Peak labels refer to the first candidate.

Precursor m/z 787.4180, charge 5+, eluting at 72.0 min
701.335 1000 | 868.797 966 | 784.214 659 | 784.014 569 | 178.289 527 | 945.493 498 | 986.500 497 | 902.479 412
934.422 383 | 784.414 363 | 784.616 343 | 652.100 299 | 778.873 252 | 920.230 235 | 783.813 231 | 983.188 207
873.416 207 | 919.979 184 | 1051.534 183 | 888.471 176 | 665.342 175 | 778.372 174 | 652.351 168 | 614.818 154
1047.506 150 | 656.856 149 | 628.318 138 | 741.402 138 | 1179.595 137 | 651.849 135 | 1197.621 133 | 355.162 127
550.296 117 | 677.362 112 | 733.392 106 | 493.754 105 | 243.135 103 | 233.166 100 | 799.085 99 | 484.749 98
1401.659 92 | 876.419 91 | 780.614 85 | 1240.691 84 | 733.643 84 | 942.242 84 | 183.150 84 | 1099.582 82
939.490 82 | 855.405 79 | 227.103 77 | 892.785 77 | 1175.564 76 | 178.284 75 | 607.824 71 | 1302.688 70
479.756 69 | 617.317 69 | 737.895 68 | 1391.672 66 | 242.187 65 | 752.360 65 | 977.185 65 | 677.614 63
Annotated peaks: {"628.318": "y6", "741.402": "y7", "888.471": "y8", "1051.534": "y9", "1179.595": "y10", "1197.621": "y21(2+)", "1302.688": "y23(2+)", "868.797": "y23(3+)", "902.479": "y24(3+)", "945.493": "y25(3+)", "983.188": "y26(3+)", "873.416": "b9", "986.500": "b10", "493.754": "b10(2+)", "1099.582": "b11", "550.296": "b11(2+)", "614.818": "b12(2+)", "665.342": "b13(2+)", "855.405": "b9-H2O", "484.749": "b10-H2O(2+)", "783.813": "parent-H2O(5+)", "784.014": "parent-NH3(5+)", "243.135": "int. IE", "784.214": "parent-NH3(5+) 13C", "784.414": "parent-NH3(5+) 13C2", "784.616": "parent-NH3(5+) 13C3"}
Peptide call: GLM(ox)AKPDGSIIETPITANFREGLNVLQYFISTHGAR - probable
Calculated mass: 3932.0255 Da
Precursor mass error: +7.2 ppm
Share of listed intensity explained: 54%
Bonds covered: 11 of 35
Precursor neutral mass: 3932.054 Da

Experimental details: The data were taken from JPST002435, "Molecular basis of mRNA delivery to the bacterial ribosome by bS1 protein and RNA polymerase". This sample is of Escherichia coli origin. Experimental condition: fraction: peptide SEC fraction 5. Proteins were proteolysed with trypsin. Precursors were fragmented using HCD; instrument: Orbitrap Fusion Lumos.